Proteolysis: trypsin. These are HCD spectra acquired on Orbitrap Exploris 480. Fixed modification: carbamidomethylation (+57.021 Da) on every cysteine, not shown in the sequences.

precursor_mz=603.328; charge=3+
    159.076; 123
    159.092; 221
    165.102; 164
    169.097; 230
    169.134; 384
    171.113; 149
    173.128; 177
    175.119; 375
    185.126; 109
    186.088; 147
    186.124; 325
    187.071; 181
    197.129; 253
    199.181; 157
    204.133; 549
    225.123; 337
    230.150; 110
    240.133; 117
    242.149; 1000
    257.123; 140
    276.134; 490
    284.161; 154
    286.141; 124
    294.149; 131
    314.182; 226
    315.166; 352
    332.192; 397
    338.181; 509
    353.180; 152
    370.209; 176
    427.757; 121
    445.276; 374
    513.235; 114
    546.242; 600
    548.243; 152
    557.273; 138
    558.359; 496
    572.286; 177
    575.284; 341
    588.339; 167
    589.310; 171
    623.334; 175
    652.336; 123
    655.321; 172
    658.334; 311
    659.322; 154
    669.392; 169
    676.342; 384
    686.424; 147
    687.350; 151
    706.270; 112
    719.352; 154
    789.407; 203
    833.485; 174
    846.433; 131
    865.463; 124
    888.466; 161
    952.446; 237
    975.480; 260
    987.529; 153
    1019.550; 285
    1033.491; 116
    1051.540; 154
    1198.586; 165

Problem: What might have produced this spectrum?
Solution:
1. KQFGQSIGEFQLIQGK - firm

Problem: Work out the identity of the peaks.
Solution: y2-H2O 186.124, y2 204.133, b2-NH3 240.133, y3-H2O 314.182, y3-NH3 315.166, y3 332.192, y4 445.276, y5 558.359, b5-NH3 572.286, b5 589.310, b6-H2O 658.334, b6-NH3 659.322, y6-NH3 669.392, b6 676.342, y6 686.424, y7 833.485, b8 846.433, b9 975.480, y9 1019.550

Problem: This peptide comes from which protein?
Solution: Isovaleryl-CoA dehydrogenase, mitochondrial (ivd1, Q1LS87), residues 275 to 290.

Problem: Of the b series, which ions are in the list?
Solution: b5, b6, b8 and b9.